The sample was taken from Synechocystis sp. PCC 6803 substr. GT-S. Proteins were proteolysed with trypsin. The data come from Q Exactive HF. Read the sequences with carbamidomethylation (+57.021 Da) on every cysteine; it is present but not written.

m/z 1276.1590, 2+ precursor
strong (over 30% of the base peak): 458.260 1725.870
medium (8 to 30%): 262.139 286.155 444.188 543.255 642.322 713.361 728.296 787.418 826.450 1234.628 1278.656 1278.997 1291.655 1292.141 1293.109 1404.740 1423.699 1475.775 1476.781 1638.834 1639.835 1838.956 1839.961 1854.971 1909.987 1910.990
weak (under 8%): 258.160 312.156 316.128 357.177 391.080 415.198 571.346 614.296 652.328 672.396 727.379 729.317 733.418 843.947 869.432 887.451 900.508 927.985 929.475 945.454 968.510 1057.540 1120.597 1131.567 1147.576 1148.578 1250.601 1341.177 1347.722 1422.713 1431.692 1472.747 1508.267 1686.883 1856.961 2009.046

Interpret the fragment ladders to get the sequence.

The precursor, m/z 1276.1590 with charge state 2+, has neutral mass 2550.303 Da.

With water plus a proton (19.018) as the starting point, the y ladder from the C-terminus reads:
y2 262.139: +243.121 = a gap, perhaps D + K, or R + S
y4 458.260: +196.121 = a gap, perhaps P + V
y5 571.346: +113.086 = L/I
y6 672.396: +101.050 = T
y7 787.418: +115.022 = D
y8 900.508: +113.090 = L/I
y10 1120.597: +220.089 = a gap, perhaps G + Y
y11 1234.628: +114.031 = N
y12 1347.722: +113.094 = L/I
y13 1404.740: +57.018 = G
y14 1475.775: +71.035 = A
y15 1638.834: +163.059 = Y
y16 1725.870: +87.036 = S
y17 1838.956: +113.086 = L/I
y18 1909.987: +71.031 = A
y19 2009.046: +99.059 = V
The whole peptide (MH+) lies 542.26 above the last y ion, matching an unresolved gap

Reading from the N-terminal end, the b series starts at a proton (1.007):
b2 286.155: +285.148 = a gap, perhaps E + R, or V + W
b3 415.198: +129.043 = E
b4 543.255: +128.057 = Q
b5 642.322: +99.067 = V
b6 713.361: +71.039 = A
b7 826.450: +113.089 = L/I
b 1147.576: +321.126 = an unresolved gap

Result: {285.148}EQVALSYAGLN{220.089}LDTL{196.121}{243.121}, incomplete where a mass is shown. Read L as L or I.

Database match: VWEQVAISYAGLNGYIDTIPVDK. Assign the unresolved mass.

VW accounts for the 285.148 gap (calc. 285.148).
GY accounts for the 220.089 gap (calc. 220.085).
PV accounts for the 196.121 gap (calc. 196.121).
DK accounts for the 243.121 gap (calc. 243.122).
Whole peptide: calculated 2550.301 Da, measured 2550.303.

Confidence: very high, 99%
Assigned peaks:
a2 258.160
y2 262.139
b2 286.155
int(PVD) 312.156
int(WE) 316.128
int(EQV) 357.177
b3 415.198
int(WEQ) 444.188
y4 458.260
b4 543.255
y5 571.346
b5 642.322
y6 672.396
b6 713.361
y7 787.418
b7 826.450
y8 900.508
y10 1120.597
b10 1147.576
b10+i 1148.578
y11 1234.628
y12 1347.722
y13 1404.740
y14 1475.775
y14+i 1476.781
y15 1638.834
y15+i 1639.835
y16 1725.870
y17 1838.956
y17+i 1839.961
y18 1909.987
y18+i 1910.990
y19 2009.046